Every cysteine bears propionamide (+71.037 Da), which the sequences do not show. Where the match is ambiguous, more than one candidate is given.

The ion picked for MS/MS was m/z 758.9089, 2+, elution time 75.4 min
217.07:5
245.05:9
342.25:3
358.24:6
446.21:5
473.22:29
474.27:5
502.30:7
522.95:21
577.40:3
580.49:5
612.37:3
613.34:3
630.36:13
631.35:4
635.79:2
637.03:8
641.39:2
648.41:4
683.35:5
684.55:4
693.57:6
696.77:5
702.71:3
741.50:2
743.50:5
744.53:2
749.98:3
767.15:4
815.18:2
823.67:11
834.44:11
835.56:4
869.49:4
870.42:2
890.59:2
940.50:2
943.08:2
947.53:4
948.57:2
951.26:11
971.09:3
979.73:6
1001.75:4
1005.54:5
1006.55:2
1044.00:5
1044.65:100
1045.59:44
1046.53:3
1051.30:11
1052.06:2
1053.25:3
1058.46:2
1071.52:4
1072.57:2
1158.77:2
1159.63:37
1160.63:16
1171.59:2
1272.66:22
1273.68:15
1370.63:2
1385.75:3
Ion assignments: [(446.21, "y4+"), (577.40, "y5+"), (648.41, "y6+"), (834.44, "y8+"), (947.53, "y9+"), (1044.65, "y10+"), (522.95, "y10++"), (1159.63, "y11+"), (580.49, "y11++"), (1272.66, "y12+"), (637.03, "y12++"), (1385.75, "y13+"), (693.57, "y13++"), (245.05, "b2+"), (358.24, "b3+"), (473.22, "b4+"), (683.35, "b6+"), (869.49, "b8+"), (940.50, "b9+"), (1071.52, "b10+"), (1370.63, "b13+"), (342.25, "y3-NH3+"), (630.36, "y6-H2O+"), (217.07, "a2+"), (749.98, "precursor-H2O++"), (835.56, "y8+ M+1"), (870.42, "b8+ M+1"), (948.57, "y9+ M+1"), (1045.59, "y10+ M+1"), (1072.57, "b10+ M+1"), (1160.63, "y11+ M+1"), (1273.68, "y12+ M+1")]
Putative peptide: MLLDPLADAMSVIK, high
Elemental formula: C67H117N15O20S2 | Calculated mass: 1515.8041 Da | Explained intensity: 76% | Bond coverage: 10 of 13 | Observed mass: 1515.803 Da

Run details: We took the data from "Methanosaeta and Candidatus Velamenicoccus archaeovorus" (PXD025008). Conditions of this sample: run type: fraction series; organism: Methanosaeta and Candidatus Velamenicoccus archaeovorus (enrichment culture); material: cells; medium: methanogenic medium with limonene as carbon source; fraction: gel slice 10. The protease used was trypsin. Instrument = LTQ Orbitrap Velos; fragmentation = CID. Fragment tolerance: 0.5 m/z.